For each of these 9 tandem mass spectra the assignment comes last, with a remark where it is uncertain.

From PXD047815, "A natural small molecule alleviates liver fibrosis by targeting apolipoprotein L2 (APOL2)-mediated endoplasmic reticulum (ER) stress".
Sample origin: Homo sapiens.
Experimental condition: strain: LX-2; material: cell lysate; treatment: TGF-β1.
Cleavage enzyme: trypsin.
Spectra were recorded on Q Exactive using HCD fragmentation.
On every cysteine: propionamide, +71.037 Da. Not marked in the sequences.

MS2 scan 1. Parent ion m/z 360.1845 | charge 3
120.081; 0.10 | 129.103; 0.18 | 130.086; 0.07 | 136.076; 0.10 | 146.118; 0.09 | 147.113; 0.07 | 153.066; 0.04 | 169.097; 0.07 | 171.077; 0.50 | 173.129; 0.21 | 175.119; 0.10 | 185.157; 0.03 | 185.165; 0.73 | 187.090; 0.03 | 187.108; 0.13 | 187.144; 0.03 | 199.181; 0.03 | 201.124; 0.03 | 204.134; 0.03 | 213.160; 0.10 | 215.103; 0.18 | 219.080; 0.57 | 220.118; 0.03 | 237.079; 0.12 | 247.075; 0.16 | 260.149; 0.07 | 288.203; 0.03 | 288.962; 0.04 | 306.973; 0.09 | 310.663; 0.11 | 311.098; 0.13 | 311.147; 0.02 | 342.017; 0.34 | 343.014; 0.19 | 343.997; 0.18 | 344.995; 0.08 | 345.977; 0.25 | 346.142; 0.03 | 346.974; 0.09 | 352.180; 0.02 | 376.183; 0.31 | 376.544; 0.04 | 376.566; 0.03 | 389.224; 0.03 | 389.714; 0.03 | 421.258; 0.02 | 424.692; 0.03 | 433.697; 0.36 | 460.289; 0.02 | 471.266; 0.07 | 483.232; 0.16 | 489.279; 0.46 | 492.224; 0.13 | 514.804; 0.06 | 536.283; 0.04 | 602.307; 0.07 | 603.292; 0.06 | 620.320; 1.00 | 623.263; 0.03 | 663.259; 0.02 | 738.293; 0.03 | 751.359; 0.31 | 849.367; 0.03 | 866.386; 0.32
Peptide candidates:
  LVDMMERGK - very strong
Neutral mass: 1077.532 Da
Fragment ions: y1 (147.113), y2 (204.134), y4 (489.279), y5 (620.320), y5(2+) (310.663), y6 (751.359), y6(2+) (376.183), y7 (866.386), y7(2+) (433.697), y8(2+) (483.232), b2 (213.160), y1-H2O (129.103), y1-NH3 (130.086), y2-NH3 (187.108), y4-H2O (471.266), y5-H2O (602.307), y5-NH3 (603.292), y7-NH3 (849.367), y7-H2O(2+) (424.692), a2 (185.165), internal-VD (215.103), internal-DM-CO (219.080), internal-DM (247.075), internal-VDM (346.142)

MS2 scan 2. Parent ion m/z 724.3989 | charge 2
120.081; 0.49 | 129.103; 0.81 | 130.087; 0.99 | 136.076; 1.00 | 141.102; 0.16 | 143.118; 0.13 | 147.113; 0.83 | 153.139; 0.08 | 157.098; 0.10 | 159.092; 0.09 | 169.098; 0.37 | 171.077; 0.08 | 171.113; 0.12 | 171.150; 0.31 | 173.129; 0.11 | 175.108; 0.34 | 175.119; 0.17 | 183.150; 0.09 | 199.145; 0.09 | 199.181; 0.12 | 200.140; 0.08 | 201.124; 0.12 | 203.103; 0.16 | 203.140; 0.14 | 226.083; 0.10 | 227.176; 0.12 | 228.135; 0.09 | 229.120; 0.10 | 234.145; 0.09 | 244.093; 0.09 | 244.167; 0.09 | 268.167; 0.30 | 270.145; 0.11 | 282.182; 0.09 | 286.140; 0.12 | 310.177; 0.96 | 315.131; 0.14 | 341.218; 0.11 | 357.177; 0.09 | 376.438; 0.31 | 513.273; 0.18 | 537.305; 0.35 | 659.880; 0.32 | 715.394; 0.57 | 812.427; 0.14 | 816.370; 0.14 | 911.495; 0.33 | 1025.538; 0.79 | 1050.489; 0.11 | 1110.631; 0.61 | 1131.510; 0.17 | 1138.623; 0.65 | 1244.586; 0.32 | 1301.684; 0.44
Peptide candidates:
  ENAIDRLVNIYK - very strong
Neutral mass: 1446.783 Da
Fragment ions: y1 (147.113), y2 (310.177), y4 (537.305), y11(2+) (659.880), b2 (244.093), b3 (315.131), b7 (812.427), b8 (911.495), b9 (1025.538), b9(2+) (513.273), b10 (1138.623), b11 (1301.684), y1-H2O (129.103), y1-NH3 (130.087), b2-H2O (226.083), a10 (1110.631), p-H2O(2+) (715.394), internal-NI-CO (200.140), internal-ID-CO (201.124), internal-NI (228.135), internal-ID (229.120), imm Y (136.076)

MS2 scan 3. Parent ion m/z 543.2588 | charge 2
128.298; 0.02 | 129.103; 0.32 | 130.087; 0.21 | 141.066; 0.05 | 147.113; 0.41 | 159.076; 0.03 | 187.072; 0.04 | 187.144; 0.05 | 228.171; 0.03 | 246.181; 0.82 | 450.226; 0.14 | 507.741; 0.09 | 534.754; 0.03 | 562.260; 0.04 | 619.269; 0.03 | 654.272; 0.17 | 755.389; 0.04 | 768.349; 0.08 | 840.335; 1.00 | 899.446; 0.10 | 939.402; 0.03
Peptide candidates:
  EFCFQNVK - moderate
Neutral mass: 1084.503 Da
Fragment ions: y1 (147.113), y2 (246.181), b6 (840.335), b7 (939.402), y1-H2O (129.103), y1-NH3 (130.087), y2-H2O (228.171), p-NH3(2+) (534.754)

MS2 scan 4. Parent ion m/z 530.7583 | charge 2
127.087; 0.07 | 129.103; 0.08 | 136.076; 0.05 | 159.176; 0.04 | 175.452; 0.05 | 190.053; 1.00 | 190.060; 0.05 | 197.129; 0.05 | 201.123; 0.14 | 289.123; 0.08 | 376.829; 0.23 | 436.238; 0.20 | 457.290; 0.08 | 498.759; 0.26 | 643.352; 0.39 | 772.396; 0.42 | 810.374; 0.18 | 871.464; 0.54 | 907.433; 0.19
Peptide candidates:
  (+42.01)-M(+15.99)VEADRPGK - very strong
Neutral mass: 1059.502 Da
Fragment ions: y4 (457.290), y6 (643.352), y7 (772.396), y8 (871.464), y8(2+) (436.238), b1 (190.053), b2 (289.123), y1-H2O (129.103), p-CH4SO(2+) (498.759)

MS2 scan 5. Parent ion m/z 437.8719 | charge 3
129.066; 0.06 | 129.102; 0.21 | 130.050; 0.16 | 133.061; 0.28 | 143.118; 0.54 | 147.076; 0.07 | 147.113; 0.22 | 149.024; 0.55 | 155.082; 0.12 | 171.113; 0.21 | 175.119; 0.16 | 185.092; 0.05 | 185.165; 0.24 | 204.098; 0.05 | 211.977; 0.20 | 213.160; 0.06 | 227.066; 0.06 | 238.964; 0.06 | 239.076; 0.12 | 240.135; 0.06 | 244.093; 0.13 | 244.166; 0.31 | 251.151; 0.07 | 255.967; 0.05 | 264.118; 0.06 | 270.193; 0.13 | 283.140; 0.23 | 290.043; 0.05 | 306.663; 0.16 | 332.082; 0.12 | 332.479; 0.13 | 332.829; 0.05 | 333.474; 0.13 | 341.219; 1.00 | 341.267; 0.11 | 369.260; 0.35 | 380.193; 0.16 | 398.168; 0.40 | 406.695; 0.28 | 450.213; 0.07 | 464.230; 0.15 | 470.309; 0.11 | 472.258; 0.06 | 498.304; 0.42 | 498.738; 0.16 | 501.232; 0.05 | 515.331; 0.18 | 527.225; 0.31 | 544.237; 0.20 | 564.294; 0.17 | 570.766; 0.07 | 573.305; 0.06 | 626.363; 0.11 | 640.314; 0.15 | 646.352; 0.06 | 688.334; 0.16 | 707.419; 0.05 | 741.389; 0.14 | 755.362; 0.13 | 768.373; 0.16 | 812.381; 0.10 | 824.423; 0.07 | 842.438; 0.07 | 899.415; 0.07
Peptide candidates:
  IHEM(+15.99)LQPGQDQ - strong
Neutral mass: 1310.594 Da
Fragment ions: y1 (147.076), y5 (544.237), b2 (251.151), b3 (380.193), b4 (527.225), b4(2+) (264.118), b5 (640.314), b6 (768.373), y1-H2O (129.066), y1-NH3 (130.050), y2-H2O (244.093)

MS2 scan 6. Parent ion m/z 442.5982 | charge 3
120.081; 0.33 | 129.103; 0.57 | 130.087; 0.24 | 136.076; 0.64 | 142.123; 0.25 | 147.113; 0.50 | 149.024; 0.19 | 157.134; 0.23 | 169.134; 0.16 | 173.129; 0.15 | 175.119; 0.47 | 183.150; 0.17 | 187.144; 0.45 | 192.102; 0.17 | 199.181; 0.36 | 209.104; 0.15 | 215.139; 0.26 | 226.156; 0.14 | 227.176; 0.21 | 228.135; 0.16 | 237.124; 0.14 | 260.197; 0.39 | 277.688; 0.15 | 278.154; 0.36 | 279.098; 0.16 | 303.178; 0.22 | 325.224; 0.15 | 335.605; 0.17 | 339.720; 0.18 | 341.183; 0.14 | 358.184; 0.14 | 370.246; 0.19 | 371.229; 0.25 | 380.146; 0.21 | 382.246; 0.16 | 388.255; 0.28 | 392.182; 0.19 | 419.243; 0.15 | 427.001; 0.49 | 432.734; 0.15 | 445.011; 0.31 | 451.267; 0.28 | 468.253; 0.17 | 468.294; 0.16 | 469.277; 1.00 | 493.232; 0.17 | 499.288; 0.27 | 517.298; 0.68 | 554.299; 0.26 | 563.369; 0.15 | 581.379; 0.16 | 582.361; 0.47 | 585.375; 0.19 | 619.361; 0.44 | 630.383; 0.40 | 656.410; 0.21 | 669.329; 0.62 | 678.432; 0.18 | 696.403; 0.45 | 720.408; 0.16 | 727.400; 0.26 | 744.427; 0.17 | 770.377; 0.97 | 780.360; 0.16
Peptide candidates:
  KPVGSLNIEQLK - very strong
Neutral mass: 1324.773 Da
Fragment ions: y1 (147.113), y2 (260.197), y3 (388.255), y4 (517.298), y5 (630.383), y6 (744.427), b2 (226.156), b3 (325.224), b4 (382.246), b5 (469.277), b6 (582.361), b7 (696.403), y1-H2O (129.103), y1-NH3 (130.087), y3-H2O (370.246), y3-NH3 (371.229), y4-H2O (499.288), y6-NH3 (727.400), b5-H2O (451.267), internal-PVGS (341.183)

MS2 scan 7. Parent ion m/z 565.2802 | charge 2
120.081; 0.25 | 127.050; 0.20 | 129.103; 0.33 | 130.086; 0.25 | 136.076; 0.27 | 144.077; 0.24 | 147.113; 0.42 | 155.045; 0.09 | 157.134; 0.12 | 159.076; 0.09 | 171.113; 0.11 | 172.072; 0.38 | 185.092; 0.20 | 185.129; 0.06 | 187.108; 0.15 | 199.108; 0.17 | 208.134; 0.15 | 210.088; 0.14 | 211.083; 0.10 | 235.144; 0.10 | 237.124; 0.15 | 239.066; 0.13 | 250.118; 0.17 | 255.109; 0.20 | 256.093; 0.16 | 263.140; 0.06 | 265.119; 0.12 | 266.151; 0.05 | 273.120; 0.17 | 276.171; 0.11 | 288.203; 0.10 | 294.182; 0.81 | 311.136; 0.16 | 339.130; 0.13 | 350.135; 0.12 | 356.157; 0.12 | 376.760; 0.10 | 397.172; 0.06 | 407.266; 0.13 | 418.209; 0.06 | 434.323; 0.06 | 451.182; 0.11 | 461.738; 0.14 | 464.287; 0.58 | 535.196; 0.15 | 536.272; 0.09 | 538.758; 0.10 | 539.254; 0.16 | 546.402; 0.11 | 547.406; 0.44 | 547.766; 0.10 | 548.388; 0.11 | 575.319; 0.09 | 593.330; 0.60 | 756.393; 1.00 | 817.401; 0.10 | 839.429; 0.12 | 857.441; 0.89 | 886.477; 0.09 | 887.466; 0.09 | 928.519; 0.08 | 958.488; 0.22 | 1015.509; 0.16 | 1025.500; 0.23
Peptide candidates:
  NGTTYEGIFK - very strong
Neutral mass: 1128.546 Da
Fragment ions: y1 (147.113), y2 (294.182), y3 (407.266), y4 (464.287), y5 (593.330), y6 (756.393), y7 (857.441), y8 (958.488), y9 (1015.509), b2 (172.072), b3 (273.120), y1-H2O (129.103), y1-NH3 (130.086), y2-H2O (276.171), y5-H2O (575.319), y7-H2O (839.429), b2-NH3 (155.045), b3-H2O (255.109), b3-NH3 (256.093), b4-H2O (356.157), a2 (144.077), internal-GT (159.076), internal-GI (171.113), internal-TY-CO (237.124), internal-TY (265.119), internal-YEG (350.135), internal-TYEG (451.182), imm F (120.081), imm Y (136.076)

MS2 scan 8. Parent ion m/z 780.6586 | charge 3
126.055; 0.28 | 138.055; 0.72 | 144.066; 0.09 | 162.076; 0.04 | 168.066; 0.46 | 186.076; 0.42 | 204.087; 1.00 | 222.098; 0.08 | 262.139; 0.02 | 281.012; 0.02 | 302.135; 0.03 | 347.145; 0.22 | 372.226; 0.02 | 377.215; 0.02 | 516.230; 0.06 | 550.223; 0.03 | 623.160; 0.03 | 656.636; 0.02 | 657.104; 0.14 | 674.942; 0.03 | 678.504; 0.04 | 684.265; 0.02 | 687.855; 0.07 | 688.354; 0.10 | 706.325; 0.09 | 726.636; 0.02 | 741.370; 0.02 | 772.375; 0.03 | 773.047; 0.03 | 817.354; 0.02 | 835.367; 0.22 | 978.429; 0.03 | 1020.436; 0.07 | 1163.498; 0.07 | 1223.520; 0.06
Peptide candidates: unidentified
Neutral mass: 2338.954 Da

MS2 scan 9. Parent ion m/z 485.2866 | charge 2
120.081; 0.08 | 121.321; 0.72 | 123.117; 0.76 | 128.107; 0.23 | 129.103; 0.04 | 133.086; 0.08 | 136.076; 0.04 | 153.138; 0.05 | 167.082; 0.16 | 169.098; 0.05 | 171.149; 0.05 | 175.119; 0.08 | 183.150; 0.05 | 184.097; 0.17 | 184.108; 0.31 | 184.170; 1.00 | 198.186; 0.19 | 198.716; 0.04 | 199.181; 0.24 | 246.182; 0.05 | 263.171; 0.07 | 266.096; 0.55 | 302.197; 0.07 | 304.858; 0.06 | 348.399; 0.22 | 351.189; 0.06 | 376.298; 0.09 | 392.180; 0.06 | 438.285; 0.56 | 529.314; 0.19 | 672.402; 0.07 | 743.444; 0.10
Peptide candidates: unknown
Neutral mass: 968.559 Da